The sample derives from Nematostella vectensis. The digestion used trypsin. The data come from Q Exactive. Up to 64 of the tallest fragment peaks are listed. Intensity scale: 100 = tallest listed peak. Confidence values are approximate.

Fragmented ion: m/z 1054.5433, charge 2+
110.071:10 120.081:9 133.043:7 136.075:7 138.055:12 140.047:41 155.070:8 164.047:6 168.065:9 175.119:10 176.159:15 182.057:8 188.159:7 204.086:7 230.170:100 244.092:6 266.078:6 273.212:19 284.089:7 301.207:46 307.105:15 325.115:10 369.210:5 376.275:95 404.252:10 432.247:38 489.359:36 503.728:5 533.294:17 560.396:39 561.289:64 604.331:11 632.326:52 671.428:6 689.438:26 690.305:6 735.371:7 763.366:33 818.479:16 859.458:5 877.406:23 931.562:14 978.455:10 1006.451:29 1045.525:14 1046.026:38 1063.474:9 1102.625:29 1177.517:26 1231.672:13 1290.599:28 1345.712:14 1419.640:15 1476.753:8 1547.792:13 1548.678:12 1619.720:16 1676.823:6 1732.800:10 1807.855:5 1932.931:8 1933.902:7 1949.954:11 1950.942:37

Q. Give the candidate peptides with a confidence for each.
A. (tmt)-AMEAMNEGNLEEAIK(tmt)
Confidence: near certain, 99%

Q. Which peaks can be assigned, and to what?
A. 230.170 tag ion; 244.092 int. NE; 273.212 a1; 301.207 b1; 376.275 y1; 404.252 a2; 432.247 b2; 489.359 y2; 533.294 a3; 560.396 y3; 561.289 b3; 604.331 a4; 632.326 b4; 671.428 y4-18; 689.438 y4; 735.371 a5; 763.366 b5; 818.479 y5; 877.406 b6; 931.562 y6; 978.455 a7; 1006.451 b7; 1045.525 parent-18^2; 1046.026 parent-17^2; 1063.474 b8; 1102.625 y8; 1177.517 b9; 1231.672 y9; 1290.599 b10; 1345.712 y10; 1419.640 b11; 1476.753 y11; 1547.792 y12; 1548.678 b12; 1619.720 b13; 1676.823 y13; 1732.800 b14